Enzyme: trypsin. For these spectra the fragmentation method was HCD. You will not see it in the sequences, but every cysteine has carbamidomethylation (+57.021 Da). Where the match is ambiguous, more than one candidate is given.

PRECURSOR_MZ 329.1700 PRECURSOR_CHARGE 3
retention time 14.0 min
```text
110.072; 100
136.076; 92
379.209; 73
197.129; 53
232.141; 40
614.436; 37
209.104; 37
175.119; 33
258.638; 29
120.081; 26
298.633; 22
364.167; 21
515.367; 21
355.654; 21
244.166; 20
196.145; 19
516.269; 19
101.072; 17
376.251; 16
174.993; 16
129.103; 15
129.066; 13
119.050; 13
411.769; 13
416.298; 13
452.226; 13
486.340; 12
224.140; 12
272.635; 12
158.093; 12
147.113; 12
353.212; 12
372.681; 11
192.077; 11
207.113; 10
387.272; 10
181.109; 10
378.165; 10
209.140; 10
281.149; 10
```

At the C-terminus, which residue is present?
R, that is, arginine.

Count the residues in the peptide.
Number of residues: 8.

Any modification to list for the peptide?
No, there is none to report.

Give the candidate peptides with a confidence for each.
QLNNHFGR, probability 99%

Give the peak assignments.
101.072,a1
110.072,H immonium
120.081,F immonium
158.093,y1-17
175.119,y1
224.140,b2-18
232.141,y2
258.638,y4(2+)
364.167,y6-17(2+)
372.681,y6(2+)
379.209,y3
452.226,b4-18
516.269,y4